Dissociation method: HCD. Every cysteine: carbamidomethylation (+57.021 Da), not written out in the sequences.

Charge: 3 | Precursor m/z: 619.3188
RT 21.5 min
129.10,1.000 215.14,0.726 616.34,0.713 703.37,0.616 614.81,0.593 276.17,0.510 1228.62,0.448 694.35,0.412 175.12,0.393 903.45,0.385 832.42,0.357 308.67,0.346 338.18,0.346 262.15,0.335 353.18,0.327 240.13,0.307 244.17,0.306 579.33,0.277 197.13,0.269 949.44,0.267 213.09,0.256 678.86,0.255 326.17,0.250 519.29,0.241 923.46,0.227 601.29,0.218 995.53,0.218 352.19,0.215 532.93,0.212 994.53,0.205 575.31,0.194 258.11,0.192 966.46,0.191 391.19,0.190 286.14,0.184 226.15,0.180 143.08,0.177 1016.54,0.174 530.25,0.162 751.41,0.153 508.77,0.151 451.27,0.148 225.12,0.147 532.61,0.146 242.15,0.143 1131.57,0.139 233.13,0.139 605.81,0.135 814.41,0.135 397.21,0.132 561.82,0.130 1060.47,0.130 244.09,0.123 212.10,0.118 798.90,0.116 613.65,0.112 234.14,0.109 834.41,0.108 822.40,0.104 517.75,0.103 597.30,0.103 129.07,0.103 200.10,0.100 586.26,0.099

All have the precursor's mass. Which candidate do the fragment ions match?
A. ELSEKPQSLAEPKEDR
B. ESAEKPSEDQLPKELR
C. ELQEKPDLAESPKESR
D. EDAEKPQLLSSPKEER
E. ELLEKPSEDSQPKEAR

Candidate C. Totals of matched b and y ions: 1 for A, 1 for B, 16 for C, 2 for D and 1 for E.

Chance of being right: 0.99
Assigned peaks:
mz,ion
175.12,y1
262.15,y2
391.19,y3
519.29,y4
616.34,y5
308.67,y5²⁺
703.37,y6
352.19,y6²⁺
832.42,y7
903.45,y8
1016.54,y9
508.77,y9²⁺
1131.57,y10
1228.62,y11
614.81,y11²⁺
678.86,y12²⁺
814.41,y7-H2O
605.81,y11-H2O²⁺
225.12,b2-H2O
353.18,b3-H2O
822.40,b7-H2O
215.14,a2
213.09,int PD
226.15,int KP
242.15,int LQ
258.11,int QE
326.17,int PDL
397.21,int PDLA